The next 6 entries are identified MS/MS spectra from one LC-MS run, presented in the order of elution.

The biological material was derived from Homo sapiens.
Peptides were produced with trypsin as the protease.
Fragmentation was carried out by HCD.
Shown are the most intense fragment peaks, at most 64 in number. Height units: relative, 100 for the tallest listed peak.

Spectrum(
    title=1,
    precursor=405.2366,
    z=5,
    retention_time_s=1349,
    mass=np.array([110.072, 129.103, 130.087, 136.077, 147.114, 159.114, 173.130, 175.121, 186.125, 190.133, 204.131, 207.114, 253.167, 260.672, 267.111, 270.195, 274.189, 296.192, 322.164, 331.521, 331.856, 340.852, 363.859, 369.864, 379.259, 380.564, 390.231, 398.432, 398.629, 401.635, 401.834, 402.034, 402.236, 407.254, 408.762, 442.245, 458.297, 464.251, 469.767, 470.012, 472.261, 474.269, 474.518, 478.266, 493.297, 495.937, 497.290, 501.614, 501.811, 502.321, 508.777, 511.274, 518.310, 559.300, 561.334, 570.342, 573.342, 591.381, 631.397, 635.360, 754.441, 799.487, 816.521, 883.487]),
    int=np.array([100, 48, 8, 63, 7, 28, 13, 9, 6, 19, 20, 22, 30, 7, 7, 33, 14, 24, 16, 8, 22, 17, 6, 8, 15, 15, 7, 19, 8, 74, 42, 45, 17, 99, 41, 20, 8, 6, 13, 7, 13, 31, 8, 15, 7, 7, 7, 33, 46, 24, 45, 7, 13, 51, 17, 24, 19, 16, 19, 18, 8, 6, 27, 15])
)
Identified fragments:
immonium H 110.072
b3 407.254
prec-H2O⁵⁺ 401.635
immonium Y 136.077
y1-H2O 129.103
y9²⁺ 501.811
prec-NH3⁵⁺+i 402.034
prec-NH3⁵⁺ 401.834
y7²⁺ 408.762
y13³⁺ 501.614
b2 270.195
b2-NH3 253.167
y7 816.521
y10²⁺ 570.342
b5²⁺ 296.192
b3²⁺ 204.131
b7²⁺ 442.245
y5 631.397
y10-H2O²⁺ 561.334
prec-NH3⁵⁺+2i 402.236
b8³⁺ 340.852
b5 591.381
y10³⁺ 380.564
b7 883.487
a3 379.259
y4 518.310
y1-NH3 130.087
b6 754.441
y8²⁺ 458.297
b9³⁺ 369.864
y9-NH3²⁺ 493.297
b3-NH3 390.231
y1 147.114
b4²⁺ 260.672
int EH 267.111
int GK 186.125
y7-NH3 799.487
Putative IDs:
1. IRHLAYEHSVGKLRQSK: 99%
PTMs: none; Precursor error: +9.1 ppm; Matched intensity: 69%; Bonds covered: 12 of 16; From protein: Perilipin-5 (PLIN5, Q00G26); Species: Homo sapiens; Measured neutral mass: 2021.147 Da

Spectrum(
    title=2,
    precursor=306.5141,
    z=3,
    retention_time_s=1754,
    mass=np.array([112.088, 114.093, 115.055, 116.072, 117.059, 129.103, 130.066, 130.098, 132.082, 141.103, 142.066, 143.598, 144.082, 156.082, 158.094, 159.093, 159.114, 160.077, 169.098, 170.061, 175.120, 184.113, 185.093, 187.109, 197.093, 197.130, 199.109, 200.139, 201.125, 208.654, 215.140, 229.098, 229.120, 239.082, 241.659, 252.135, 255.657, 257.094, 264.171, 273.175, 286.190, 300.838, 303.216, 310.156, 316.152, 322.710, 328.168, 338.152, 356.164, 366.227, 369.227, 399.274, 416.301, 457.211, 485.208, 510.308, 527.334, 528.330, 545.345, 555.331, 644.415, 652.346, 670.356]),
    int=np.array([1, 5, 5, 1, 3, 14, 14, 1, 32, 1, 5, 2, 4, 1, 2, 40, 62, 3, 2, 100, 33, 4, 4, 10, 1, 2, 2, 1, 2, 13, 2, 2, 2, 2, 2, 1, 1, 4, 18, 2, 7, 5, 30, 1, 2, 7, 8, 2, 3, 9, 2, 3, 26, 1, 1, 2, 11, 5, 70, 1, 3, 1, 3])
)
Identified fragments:
y4 545.345
int SV-CO 159.114
immonium W 159.093
y1 175.120
y2 303.216
y3 416.301
y4-H2O²⁺ 264.171
y3²⁺ 208.654
y4-H2O 527.334
int SV 187.109
y6²⁺ 366.227
y2-NH3 286.190
y5²⁺ 322.710
prec-NH3³⁺ 300.838
y5 644.415
y3-NH3 399.274
int VE 229.120
int VE-CO 201.125
y1-NH3 158.094
y4²⁺ 273.175
int SVE 316.152
y2-NH3²⁺ 143.598
int SV-H2O 169.098
immonium R-NH3 112.088
y3-NH3²⁺ 200.139
Putative IDs:
1. WSVELKR: 99%
PTMs: none; Precursor error: +8.1 ppm; Matched intensity: 60%; Bonds covered: 6 of 6; From protein: Perilipin-5 (PLIN5, Q00G26); Species: Homo sapiens; Measured neutral mass: 916.520 Da

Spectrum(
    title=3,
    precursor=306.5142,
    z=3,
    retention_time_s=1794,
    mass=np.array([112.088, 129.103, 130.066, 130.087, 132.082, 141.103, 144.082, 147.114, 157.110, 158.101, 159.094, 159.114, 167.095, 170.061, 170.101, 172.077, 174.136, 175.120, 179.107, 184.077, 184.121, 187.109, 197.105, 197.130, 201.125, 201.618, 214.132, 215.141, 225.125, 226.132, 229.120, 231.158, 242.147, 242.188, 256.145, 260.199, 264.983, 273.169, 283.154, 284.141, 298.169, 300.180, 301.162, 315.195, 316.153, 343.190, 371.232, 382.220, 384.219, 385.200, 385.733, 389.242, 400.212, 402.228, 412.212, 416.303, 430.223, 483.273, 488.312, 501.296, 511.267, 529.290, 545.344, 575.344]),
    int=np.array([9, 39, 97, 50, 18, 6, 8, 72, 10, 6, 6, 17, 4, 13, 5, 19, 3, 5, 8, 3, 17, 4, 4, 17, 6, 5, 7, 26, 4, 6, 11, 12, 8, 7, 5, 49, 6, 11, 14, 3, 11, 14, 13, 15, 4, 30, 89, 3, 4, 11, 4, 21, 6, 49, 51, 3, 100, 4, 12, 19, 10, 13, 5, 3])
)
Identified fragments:
b3 430.223
y3-H2O 371.232
y1 147.114
b3-H2O 412.212
y1-NH3 130.087
a3 402.228
y2 260.199
y1-H2O 129.103
b2 343.190
y3 389.242
a4 501.296
int SV-CO 159.114
a2 315.195
b4 529.290
y4 488.312
int VE 229.120
immonium R-NH3 112.088
y2-H2O 242.188
int VE-CO 201.125
immonium W 159.094
b4-H2O²⁺ 256.145
int SV 187.109
int SVE 316.153
y5 575.344
Putative IDs:
1. RWSVELK: 99%
PTMs: none; Precursor error: +8.4 ppm; Matched intensity: 61%; Bonds covered: 5 of 6; From protein: Perilipin-5 (PLIN5, Q00G26); Species: Homo sapiens; Measured neutral mass: 916.521 Da

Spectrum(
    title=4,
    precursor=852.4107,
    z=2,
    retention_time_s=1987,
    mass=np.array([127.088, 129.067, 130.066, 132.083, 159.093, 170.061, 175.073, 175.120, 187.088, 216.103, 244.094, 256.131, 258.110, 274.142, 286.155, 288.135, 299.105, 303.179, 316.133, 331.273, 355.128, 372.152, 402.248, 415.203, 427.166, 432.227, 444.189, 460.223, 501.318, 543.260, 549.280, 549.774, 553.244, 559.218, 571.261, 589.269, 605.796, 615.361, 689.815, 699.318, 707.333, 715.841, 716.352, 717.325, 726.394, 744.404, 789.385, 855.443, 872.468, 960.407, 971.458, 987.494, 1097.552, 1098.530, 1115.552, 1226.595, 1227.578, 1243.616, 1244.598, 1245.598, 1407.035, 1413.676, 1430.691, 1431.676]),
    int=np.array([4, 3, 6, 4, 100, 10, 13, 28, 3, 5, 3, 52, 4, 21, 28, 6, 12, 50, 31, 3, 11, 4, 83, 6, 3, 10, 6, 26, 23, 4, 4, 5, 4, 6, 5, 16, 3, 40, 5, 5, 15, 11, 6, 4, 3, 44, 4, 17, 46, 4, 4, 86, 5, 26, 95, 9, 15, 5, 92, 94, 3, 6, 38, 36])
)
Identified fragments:
immonium W 159.093
y9 1115.552
y10+i 1245.598
y10 1244.598
y8 987.494
y3 402.248
b3-H2O 256.131
y2 303.179
y7 872.468
y6 744.404
y5 615.361
int WE 316.133
y1 175.120
y2-NH3 286.155
y9-NH3 1098.530
b4 460.223
y4 501.318
b3 274.142
y7-NH3 855.443
b5 589.269
y10-NH3 1227.578
y11-NH3²⁺ 707.333
b2 175.073
y11²⁺ 715.841
a4 432.227
y10-H2O 1226.595
int WEQD 559.218
int WEQ 444.189
int WE-CO 288.135
int VWE 415.203
b5-H2O 571.261
b6-H2O 699.318
int QDQ 372.152
b6 717.325
int EQ 258.110
int VWEQ 543.260
y9-H2O²⁺ 549.280
b8 960.407
int QD 244.094
Putative IDs:
1. SSVWEQDQQ[Deamidated]NVVQR: 98%
PTMs: deamidation on Q9; Precursor error: +9.3 ppm; Matched intensity: 86%; Bonds covered: 12 of 13; From protein: Perilipin-5 (PLIN5, Q00G26); Species: Homo sapiens; Measured neutral mass: 1702.807 Da

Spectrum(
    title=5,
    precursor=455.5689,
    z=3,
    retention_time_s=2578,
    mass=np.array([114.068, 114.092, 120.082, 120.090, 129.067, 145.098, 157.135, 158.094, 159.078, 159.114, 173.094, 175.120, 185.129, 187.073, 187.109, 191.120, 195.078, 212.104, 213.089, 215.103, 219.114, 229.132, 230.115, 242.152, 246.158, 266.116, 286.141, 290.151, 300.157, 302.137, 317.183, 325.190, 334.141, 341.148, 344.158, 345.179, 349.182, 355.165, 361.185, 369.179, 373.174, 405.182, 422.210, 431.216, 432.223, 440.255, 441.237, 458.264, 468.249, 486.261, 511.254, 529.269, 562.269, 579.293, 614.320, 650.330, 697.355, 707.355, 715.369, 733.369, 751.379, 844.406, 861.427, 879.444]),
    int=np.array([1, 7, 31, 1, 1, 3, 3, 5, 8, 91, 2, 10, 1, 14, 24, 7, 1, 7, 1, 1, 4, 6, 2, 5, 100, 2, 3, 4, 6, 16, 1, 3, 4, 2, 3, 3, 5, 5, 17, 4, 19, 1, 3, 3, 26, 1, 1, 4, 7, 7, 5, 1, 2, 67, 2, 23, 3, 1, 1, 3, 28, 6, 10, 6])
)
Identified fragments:
y2 246.158
a2 159.114
y5 579.293
immonium F 120.082
y7 751.379
y4 432.223
b2 187.109
y6 650.330
b4 373.174
y3 361.185
b3 302.137
int DA 187.073
y8-H2O 861.427
y1 175.120
int DA-CO 159.078
int QT-H2O 212.104
int AF-CO 191.120
b5-H2O 468.249
b5 486.261
y2-NH3 229.132
int DAL 300.157
y8 879.444
y1-NH3 158.094
int LQ 242.152
b4-H2O 355.165
a5 458.264
int FAD 334.141
int AF 219.114
y5²⁺ 290.151
y8-H2O²⁺ 431.216
int TA-CO 145.098
b7-H2O 697.355
y3-NH3 344.158
int VDA 286.141
a4 345.179
y7-H2O 733.369
int AL-CO 157.135
y5-NH3 562.269
int QT 230.115
b6 614.320
int TA 173.094
int AL 185.129
int VD 215.103
int AFAD 405.182
b7 715.369
Putative IDs:
1. SVDALQTAFADAR: 99%
PTMs: none; Precursor error: +8.5 ppm; Matched intensity: 92%; Bonds covered: 11 of 12; From protein: Perilipin-5 (PLIN5, Q00G26); Species: Homo sapiens; Measured neutral mass: 1363.685 Da

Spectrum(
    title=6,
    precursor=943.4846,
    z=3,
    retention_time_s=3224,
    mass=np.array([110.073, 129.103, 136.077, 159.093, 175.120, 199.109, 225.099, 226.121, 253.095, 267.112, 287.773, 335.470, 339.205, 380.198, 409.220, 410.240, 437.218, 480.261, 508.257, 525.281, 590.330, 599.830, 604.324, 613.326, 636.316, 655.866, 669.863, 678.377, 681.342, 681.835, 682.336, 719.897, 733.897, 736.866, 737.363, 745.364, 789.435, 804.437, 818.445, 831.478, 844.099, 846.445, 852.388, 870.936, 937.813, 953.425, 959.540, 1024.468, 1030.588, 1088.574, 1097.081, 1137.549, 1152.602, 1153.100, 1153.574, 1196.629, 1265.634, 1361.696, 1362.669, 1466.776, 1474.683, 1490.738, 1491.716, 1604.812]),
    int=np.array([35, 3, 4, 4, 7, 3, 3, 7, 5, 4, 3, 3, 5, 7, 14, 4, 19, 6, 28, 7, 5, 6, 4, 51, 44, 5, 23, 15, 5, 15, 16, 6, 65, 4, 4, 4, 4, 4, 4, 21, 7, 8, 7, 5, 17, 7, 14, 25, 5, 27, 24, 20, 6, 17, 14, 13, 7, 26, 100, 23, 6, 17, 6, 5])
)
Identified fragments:
y12 1362.669
b13²⁺ 733.897
b11²⁺ 613.326
b6 636.316
immonium H 110.073
b5 508.257
b10 1088.574
y9 1024.468
y19²⁺ 1097.081
b12²⁺ 669.863
b13 1466.776
y10 1137.549
b4 437.218
y13 1490.738
prec-NH3³⁺ 937.813
y20-NH3²⁺+i 1153.100
y12²⁺+i 682.336
y12²⁺ 681.835
a4 409.220
b9 959.540
y21²⁺ 1196.629
b8 846.445
y8 953.425
int QP 226.121
y7 852.388
int LEH 380.198
y1 175.120
y20-NH3²⁺ 1152.602
a5 480.261
int DH 253.095
int QPL 339.205
y15²⁺ 870.936
int EH 267.112
y13-NH3²⁺ 737.363
b11-H2O²⁺ 604.324
y13-H2O²⁺ 736.866
int DH-CO 225.099
Putative IDs:
1. ALDHAQPLLEHLQPQLATMN[Deamidated]SLAC[Carbamidomethyl]R: 99%
PTMs: deamidation on N20 and carbamidomethylation on C24; Precursor error: +7.4 ppm; Matched intensity: 79%; Bonds covered: 14 of 24; From protein: Perilipin-5 (PLIN5, Q00G26); Species: Homo sapiens; Measured neutral mass: 2827.432 Da